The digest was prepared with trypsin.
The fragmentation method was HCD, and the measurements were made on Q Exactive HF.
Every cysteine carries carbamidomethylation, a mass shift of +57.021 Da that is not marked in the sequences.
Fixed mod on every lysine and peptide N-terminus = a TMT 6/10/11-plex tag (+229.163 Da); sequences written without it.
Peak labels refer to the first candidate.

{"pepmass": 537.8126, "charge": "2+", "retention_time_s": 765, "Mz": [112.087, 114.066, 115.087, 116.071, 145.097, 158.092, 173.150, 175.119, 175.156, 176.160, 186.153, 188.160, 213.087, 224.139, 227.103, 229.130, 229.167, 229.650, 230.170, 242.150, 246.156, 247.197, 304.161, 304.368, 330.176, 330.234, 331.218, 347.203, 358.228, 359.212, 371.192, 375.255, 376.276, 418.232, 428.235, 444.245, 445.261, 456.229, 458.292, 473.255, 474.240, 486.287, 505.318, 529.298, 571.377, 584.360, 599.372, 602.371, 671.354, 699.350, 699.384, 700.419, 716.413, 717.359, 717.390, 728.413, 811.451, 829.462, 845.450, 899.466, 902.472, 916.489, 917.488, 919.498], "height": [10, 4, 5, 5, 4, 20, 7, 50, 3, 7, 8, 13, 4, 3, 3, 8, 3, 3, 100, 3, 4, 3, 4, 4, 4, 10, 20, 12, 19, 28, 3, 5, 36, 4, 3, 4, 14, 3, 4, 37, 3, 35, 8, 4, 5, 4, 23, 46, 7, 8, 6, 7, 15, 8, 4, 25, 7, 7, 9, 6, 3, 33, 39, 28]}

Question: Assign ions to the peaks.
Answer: 175.119 (y1 +R) | 246.156 (y2 +A) | 347.203 (y3 +T) | 717.390 (y6 +QLE) | 358.228 (b1 +Q) | 486.287 (b2 +Q) | 599.372 (b3 +L) | 728.413 (b4 +E) | 829.462 (b5 +T) | 158.092 (y1-NH3) | 229.130 (y2-NH3) | 330.176 (y3-NH3) | 699.384 (y6-H2O) | 811.451 (b5-H2O) | 330.234 (a1) | 458.292 (a2) | 571.377 (a3) | 700.419 (a4) | 529.298 (prec-NH3^2) | 371.192 (int. QLE) | 112.087 (Imm-R-NH3) | 230.170 (whole tag)

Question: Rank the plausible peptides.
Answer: QQLETAR
Assignment confidence: 90%

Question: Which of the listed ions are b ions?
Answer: b1, b2, b3, b4 and b5.

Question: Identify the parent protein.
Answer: E3 ubiquitin-protein ligase KCMF1 (KCMF1, Q9P0J7), residues 246 to 252.